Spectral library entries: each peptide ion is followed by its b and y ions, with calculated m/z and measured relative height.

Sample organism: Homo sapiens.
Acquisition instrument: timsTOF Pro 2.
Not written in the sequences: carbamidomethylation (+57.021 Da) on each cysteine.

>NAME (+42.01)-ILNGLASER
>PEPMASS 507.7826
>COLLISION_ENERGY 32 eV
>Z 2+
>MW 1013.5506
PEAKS
462.23 : 6015 y4
575.31 : 5390 y5
632.34 : 5078 y6
711.40 : 5546 b7
746.38 : 9999 y7
859.46 : 6952 y8

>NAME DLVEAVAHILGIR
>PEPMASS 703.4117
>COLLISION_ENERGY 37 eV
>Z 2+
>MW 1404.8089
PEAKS
229.12 : 7172 b2
288.20 : 2444 y2
328.19 : 8983 b3
345.22 : 3427 y3
457.23 : 6093 b4
458.31 : 7143 y4
528.27 : 6825 b5
571.39 : 5175 y5
627.33 : 9999 b6
698.37 : 2095 b7
708.45 : 5683 y6
779.49 : 4602 y7
835.43 : 2348 b8
878.56 : 2951 y8
948.51 : 3681 b9
949.59 : 7045 y9
1061.60 : 730 b10
1078.64 : 8983 y10
1118.62 : 2063 b11
1177.71 : 2539 y11
1231.70 : 1174 b12

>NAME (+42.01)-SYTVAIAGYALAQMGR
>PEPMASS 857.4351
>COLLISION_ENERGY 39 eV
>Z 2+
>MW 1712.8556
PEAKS
675.36 : 9999 y6
677.35 : 7904 b6
746.40 : 6161 y7
968.47 : 4187 b9
1150.60 : 5698 y11

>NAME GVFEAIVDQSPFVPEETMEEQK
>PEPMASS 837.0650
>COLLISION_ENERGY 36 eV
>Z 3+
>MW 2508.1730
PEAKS
504.25 : 1423 b5
533.26 : 1870 y4
560.74 : 9999 y9++
610.28 : 2134 y10++
617.33 : 2134 b6
664.30 : 752 y5
716.40 : 2114 b7
732.34 : 1057 y12++
765.34 : 447 y6
831.42 : 1016 b8
894.39 : 1402 y7
897.40 : 427 y15++
959.48 : 1687 b9
1003.47 : 1931 y17++
1023.43 : 1301 y8
1046.52 : 1544 b10
1120.48 : 2276 y9
1143.57 : 1097 b11
1219.55 : 975 y10
1290.64 : 1443 b12
1463.67 : 406 y12

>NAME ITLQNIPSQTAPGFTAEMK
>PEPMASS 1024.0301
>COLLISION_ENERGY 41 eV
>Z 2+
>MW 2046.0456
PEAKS
456.28 : 6923 b4
579.28 : 3691 y5
683.41 : 9999 b6
880.42 : 7846 y8
995.55 : 4614 b9
1180.57 : 3383 y11
1364.65 : 3691 y13

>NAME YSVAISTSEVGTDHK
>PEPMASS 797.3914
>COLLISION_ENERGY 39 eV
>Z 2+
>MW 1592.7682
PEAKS
284.17 : 6000 y2
350.17 : 9999 b3
421.21 : 5331 b4
534.29 : 6113 b5
785.38 : 6332 y7
809.40 : 5000 b8
872.41 : 5331 y8
973.46 : 3554 y9
1060.49 : 6332 y10
1173.57 : 2666 y11
1244.61 : 3222 y12

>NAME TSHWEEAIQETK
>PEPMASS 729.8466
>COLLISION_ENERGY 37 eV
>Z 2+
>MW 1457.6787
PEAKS
248.16 : 4870 y2
326.15 : 9999 b3
377.20 : 5126 y3
505.26 : 5385 y4
512.23 : 1965 b4
618.35 : 1111 y5
641.27 : 8803 b5
689.38 : 4614 y6
770.31 : 5126 b6
818.43 : 3674 y7
841.35 : 4187 b7
947.47 : 6923 y8
1082.49 : 4357 b9
1133.55 : 7778 y9

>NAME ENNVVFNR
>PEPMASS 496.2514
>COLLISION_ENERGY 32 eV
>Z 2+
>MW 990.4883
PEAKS
289.16 : 2529 y2
358.14 : 2059 b3
436.23 : 853 y3
535.30 : 9999 y4
634.37 : 3059 y5
748.41 : 2118 y6
862.45 : 265 y7

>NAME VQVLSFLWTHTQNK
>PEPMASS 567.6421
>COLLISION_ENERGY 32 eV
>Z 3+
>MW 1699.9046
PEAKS
327.20 : 4885 b3
490.26 : 4655 y4
527.32 : 1908 b5
627.32 : 3205 y5
631.32 : 5341 y10++
687.86 : 9999 y11++
728.37 : 3589 y6
914.45 : 2213 y7
1027.53 : 5727 y8
1174.60 : 1527 y9
1261.63 : 3510 y10